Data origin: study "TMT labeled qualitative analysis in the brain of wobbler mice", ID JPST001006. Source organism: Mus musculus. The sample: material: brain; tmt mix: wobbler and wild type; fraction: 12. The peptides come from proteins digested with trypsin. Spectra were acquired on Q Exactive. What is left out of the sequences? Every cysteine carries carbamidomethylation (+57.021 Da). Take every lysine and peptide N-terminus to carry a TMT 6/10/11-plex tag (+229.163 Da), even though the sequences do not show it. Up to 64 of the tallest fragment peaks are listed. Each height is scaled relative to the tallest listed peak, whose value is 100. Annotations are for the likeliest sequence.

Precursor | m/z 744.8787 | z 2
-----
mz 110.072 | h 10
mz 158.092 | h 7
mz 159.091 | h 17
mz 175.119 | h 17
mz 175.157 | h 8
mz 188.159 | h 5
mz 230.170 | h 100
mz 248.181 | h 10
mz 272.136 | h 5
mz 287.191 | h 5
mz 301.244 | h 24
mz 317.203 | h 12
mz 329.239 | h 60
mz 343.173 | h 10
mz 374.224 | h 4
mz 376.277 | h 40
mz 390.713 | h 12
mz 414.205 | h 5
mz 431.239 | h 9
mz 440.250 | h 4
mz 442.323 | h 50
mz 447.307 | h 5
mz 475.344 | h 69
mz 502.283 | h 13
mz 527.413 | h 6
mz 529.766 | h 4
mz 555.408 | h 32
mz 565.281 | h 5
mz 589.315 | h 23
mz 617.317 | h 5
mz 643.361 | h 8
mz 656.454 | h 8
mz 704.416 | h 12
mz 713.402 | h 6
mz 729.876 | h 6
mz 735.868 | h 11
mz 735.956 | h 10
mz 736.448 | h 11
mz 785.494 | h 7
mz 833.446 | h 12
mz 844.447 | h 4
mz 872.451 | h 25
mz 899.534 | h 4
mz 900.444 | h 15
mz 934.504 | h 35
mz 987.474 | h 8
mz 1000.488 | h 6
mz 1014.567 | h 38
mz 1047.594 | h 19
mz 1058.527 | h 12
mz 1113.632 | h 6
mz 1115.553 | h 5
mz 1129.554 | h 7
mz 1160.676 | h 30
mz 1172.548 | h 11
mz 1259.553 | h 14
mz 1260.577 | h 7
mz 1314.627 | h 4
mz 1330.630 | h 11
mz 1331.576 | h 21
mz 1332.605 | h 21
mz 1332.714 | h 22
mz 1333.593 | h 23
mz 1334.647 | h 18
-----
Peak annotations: 175.119 [y1 +R], 617.317 [y6], 900.444 [y8 +PW], 987.474 [y9 +S], 529.766 [y10 2+ +A], 1115.553 [y11 +G], 1172.548 [y12 +G], 317.203 [b1 +S], 374.224 [b2 +G], 431.239 [b3 +G], 502.283 [b4 +A], 589.315 [b5 +S], 872.451 [b7 +PW], 1058.527 [b8 +W], 1129.554 [b9 +A], 1314.627 [b12 +AGG], 158.092 [y1-NH3], 272.136 [y3-NH3], 343.173 [y4-NH3], 414.205 [y5-NH3], 844.447 [a7], 735.868 [p-H2O 2+], 159.091 [immonium W], 230.170 [cleaved tag]
Peptide call: SGGASPWWAAGGR
Confidence: 99%
Formula: C64[13C]4H98N19[15N]O18
Share of listed intensity explained: 32%
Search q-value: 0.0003
Source protein: NAD(+) hydrolase SARM1 (Sarm1, Q6PDS3)
Location: 36-48
Protein's organism: Mus musculus
Precursor neutral mass: 1487.743 Da
Order taken from the database: P6-W7, A10-G12
Probably mixed in: VLITENDVK/2 at m/z 744.95, with 376.277 [y1], 442.323 [b2], 475.344 [y2], 555.408 [b3], 656.454 [b4], 704.416 [y4], 785.494 [b5], 934.504 [y6], 1014.567 [b7], 1047.594 [y7], 1113.632 [b8], 1160.676 [y8]